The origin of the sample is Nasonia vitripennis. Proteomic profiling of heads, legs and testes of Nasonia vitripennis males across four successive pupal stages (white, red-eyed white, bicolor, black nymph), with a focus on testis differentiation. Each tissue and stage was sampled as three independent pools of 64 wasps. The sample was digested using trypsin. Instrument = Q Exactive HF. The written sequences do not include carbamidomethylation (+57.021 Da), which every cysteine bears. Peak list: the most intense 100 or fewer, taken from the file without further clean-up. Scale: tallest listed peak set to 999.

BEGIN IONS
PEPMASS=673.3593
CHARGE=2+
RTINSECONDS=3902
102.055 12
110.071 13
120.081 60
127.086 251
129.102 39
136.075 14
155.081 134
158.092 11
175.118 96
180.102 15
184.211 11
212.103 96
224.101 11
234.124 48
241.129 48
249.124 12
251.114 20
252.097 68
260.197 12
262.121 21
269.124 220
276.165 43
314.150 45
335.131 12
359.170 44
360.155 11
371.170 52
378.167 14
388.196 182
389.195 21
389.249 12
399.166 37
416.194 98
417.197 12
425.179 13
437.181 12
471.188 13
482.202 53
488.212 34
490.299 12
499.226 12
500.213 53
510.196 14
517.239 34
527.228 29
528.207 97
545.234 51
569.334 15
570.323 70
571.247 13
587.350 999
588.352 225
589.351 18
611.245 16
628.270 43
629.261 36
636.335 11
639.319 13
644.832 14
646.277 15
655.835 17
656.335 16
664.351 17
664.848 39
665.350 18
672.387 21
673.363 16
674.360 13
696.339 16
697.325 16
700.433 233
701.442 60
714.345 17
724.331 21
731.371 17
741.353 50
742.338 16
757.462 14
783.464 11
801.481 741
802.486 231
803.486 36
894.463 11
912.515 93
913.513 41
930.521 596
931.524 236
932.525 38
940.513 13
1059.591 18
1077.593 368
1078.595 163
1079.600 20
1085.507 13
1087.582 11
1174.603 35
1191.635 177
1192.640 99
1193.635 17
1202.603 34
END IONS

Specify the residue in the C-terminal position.
Arginine [R].

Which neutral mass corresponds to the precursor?
Evaluating 2 × (m/z − 1.00728) gives 1344.704 Da.

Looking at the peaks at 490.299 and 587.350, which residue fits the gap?
Subtraction gives 97.051, which matches the residue mass of proline (P) (97.053).

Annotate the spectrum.
mz,ion
102.055,E immonium
120.081,F immonium
127.086,a2
155.081,b2
158.092,y1-NH3
175.118,y1
212.103,PN internal
241.129,a3
251.114,b3-H2O
252.097,b3-NH3
269.124,b3
276.165,y2
359.170,PNF internal
360.155,FET-H2O internal
378.167,FET internal
388.196,a4
389.249,y3
399.166,b4-NH3
416.194,b4
417.197,b4+i
488.212,PNFE internal
490.299,y4
517.239,a5
527.228,b5-H2O
528.207,b5-NH3
545.234,b5
569.334,y5-H2O
570.323,y5-NH3
587.350,y5
588.352,y5+i
589.351,y5+2i
628.270,b6-H2O
629.261,b6-NH3
636.335,y11-NH3(2+)
646.277,b6
664.351,p-H2O(2+)
664.848,p-NH3(2+)
665.350,p-NH3(2+)+i
700.433,y6
701.442,y6+i
741.353,b7-H2O
742.338,b7-NH3
783.464,y7-H2O
801.481,y7
802.486,y7+i
803.486,y7+2i
912.515,y8-H2O
913.513,y8-H2O+i
930.521,y8
931.524,y8+i
932.525,y8+2i
1077.593,y9
1078.595,y9+i
1079.600,y9+2i
1174.603,y10-NH3
1191.635,y10
1192.640,y10+i
1193.635,y10+2i

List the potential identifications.
GPNFETIPTLTR
Estimated probability: 99%
Other candidates: none in contention

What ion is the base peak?
m/z 587.350, ion y5, the last 5 residues (PTLTR), charge 1+.

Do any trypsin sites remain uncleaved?
No, none.

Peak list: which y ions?
y1, y2, y3, y4, y5, y6, y7, y8, y9 and y10.